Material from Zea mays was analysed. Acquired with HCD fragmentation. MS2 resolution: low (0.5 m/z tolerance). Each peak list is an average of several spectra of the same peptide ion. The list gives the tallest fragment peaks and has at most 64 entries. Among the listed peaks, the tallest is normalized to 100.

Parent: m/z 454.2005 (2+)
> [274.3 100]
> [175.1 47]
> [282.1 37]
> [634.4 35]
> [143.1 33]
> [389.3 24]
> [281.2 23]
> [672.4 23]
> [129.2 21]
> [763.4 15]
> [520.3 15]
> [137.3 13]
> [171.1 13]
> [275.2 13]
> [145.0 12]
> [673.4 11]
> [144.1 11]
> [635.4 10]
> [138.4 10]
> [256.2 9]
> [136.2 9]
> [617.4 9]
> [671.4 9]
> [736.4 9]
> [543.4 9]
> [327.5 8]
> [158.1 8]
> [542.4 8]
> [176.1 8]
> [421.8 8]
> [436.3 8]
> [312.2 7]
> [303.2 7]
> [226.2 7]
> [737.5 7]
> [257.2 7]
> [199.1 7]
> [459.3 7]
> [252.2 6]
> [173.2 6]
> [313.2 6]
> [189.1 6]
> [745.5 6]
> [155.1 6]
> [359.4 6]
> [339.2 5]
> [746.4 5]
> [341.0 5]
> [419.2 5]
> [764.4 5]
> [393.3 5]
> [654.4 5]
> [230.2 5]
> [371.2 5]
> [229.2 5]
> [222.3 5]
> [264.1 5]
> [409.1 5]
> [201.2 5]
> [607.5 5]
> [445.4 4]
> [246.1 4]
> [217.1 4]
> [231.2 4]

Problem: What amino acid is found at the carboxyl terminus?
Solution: R = arginine.

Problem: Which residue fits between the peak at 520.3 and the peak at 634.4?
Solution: The gap equals 114.1 and corresponds to asparagine (N), which has a residue mass of 114.0.

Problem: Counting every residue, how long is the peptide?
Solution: Number of residues: 8.

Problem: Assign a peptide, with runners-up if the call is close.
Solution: GSENMDVR
Confidence: 0.99

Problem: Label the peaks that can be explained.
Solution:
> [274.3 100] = y2
> [175.1 47] = y1
> [282.1 37] = ?
> [634.4 35] = y5
> [143.1 33] = ?
> [389.3 24] = y3
> [281.2 23] = ?
> [672.4 23] = ?
> [129.2 21] = ?
> [763.4 15] = y6
> [520.3 15] = y4
> [137.3 13] = ?
> [171.1 13] = ?
> [275.2 13] = ?
> [145.0 12] = b2
> [673.4 11] = ?
> [144.1 11] = ?
> [635.4 10] = y5 iso1
> [138.4 10] = ?
> [256.2 9] = b3-H2O
> [136.2 9] = ?
> [617.4 9] = y5-NH3
> [671.4 9] = ?
> [736.4 9] = ?
> [543.4 9] = ?
> [327.5 8] = ?
> [158.1 8] = y1-NH3
> [542.4 8] = ?
> [176.1 8] = ?
> [421.8 8] = ?
> [436.3 8] = ?
> [312.2 7] = ?
> [303.2 7] = ?
> [226.2 7] = ?
> [737.5 7] = ?
> [257.2 7] = ?
> [199.1 7] = ?
> [459.3 7] = ?
> [252.2 6] = ?
> [173.2 6] = ?
> [313.2 6] = ?
> [189.1 6] = ?
> [745.5 6] = y6-H2O
> [155.1 6] = ?
> [359.4 6] = ?
> [339.2 5] = ?
> [746.4 5] = ?
> [341.0 5] = ?
> [419.2 5] = ?
> [764.4 5] = y6 iso1
> [393.3 5] = ?
> [654.4 5] = ?
> [230.2 5] = ?
> [371.2 5] = ?
> [229.2 5] = ?
> [222.3 5] = ?
> [264.1 5] = ?
> [409.1 5] = ?
> [201.2 5] = ?
> [607.5 5] = ?
> [445.4 4] = ?
> [246.1 4] = a3
> [217.1 4] = ?
> [231.2 4] = ?

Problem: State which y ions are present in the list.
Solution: y1, y2, y3, y4, y5 and y6.

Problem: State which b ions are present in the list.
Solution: b2.

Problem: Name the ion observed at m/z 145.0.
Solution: The peak at m/z 145.0 is b2: the first 2 residues (GS), charge 1+.